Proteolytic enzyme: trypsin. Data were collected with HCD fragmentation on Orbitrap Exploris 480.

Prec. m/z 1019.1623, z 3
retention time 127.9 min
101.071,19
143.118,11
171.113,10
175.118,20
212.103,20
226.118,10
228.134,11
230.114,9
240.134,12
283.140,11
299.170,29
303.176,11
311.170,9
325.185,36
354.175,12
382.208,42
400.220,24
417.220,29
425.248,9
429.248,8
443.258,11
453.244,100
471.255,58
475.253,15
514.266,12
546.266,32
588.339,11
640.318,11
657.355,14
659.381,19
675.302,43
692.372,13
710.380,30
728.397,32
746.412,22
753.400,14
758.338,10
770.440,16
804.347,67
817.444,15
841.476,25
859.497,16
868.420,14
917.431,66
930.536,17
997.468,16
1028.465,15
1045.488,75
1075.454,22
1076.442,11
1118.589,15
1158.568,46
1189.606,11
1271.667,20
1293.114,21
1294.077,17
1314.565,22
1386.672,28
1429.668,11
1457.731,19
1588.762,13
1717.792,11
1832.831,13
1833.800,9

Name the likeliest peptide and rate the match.
AVQTAPAAPMTAIDEMADLLQLEEENQR - confident

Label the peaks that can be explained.
immonium Q = 101.071 | a2 = 143.118 | b2 = 171.113 | y1 = 175.118 | internal QT-H2O = 212.103 | internal VQ = 228.134 | internal QT = 230.114 | internal APA = 240.134 | b3 = 299.170 | y2 = 303.176 | internal APAA = 311.170 | b4-H2O = 382.208 | b4 = 400.220 | y3 = 417.220 | a5 = 443.258 | b5-H2O = 453.244 | b5 = 471.255 | internal PMTAI = 514.266 | y4 = 546.266 | y5 = 675.302 | b8-H2O = 692.372 | b8 = 710.380 | y6 = 804.347 | y7 = 917.431 | y8-NH3 = 1028.465 | y8 = 1045.488 | y9 = 1158.568 | y10 = 1271.667 | y23++ = 1293.114 | y11 = 1386.672 | y12 = 1457.731 | y13 = 1588.762 | y14 = 1717.792 | y15 = 1832.831

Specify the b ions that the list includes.
b2, b3, b4, b5 and b8.

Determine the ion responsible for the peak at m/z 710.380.
The ion b8 gives the peak at m/z 710.380; it corresponds to the first 8 residues (AVQTAPAA), charge 1+.

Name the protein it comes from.
Transcriptional regulator (pRL100146, Q1M806, Rhizobium johnstonii), residues 174 to 201; number of other genes with the same peptide: 1.